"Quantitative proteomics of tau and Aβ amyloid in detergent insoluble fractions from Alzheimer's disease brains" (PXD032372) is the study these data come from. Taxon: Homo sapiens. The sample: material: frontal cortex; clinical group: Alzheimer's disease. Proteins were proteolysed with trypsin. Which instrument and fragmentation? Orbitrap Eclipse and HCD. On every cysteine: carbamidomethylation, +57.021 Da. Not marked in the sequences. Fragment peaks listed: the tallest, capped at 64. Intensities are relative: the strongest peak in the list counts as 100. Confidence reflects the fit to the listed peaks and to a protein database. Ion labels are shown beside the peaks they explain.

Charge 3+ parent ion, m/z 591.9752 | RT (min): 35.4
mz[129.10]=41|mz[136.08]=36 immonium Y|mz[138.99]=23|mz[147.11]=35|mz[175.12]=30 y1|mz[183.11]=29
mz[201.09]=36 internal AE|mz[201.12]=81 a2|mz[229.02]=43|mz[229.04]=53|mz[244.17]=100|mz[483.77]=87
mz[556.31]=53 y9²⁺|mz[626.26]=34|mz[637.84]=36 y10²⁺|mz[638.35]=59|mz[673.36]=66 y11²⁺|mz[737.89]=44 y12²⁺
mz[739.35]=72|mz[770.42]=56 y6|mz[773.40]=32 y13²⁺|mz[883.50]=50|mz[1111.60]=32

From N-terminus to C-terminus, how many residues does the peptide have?
Number of residues: 15.

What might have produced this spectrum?
EVAEAYEVLSDKHKR
Confidence: confident, 99%

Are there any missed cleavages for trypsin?
n = 2; after K12 and K14.

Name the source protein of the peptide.
DnaJ homolog subfamily B member 2 (DNAJB2, P25686), residues 48 to 62.